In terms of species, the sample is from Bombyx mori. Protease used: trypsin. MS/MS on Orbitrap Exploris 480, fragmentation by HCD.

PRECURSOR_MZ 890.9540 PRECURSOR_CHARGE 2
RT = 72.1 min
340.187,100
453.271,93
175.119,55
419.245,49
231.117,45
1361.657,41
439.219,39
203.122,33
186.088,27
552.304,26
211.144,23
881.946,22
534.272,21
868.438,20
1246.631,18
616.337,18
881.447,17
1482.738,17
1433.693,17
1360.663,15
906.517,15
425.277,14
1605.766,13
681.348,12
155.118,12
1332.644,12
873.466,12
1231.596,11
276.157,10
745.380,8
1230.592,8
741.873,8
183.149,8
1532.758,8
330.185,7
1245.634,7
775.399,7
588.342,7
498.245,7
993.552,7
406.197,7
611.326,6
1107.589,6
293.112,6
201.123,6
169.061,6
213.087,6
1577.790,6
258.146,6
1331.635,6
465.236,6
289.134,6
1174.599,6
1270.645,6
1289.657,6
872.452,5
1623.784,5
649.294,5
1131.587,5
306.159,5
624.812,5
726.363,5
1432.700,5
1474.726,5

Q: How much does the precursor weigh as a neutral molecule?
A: From (m/z − 1.00728) × 2 we get 1779.893 Da.

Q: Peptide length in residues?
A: The peptide has 16 residues.

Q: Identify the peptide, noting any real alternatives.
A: GQLPDYNSPVVLHADR
ID confidence: 99%
Next best: none close

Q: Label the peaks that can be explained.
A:
175.12	y1
498.25	y4
611.33	y5
906.52	y8
993.55	y9
1107.59	y10
1270.65	y11
1482.74	y13
741.87	y13++
186.09	b2
169.06	b2-NH3
1474.73	b14-NH3
881.95	prec-H2O++
Probably co-isolated: VMVTTGGTNLRDDIMR/2 at m/z 889.95, with b2 231.12, y2 306.16, b3 330.19, y3 419.25, y4 534.27, y5 649.29, b12 1245.63, b13 1360.66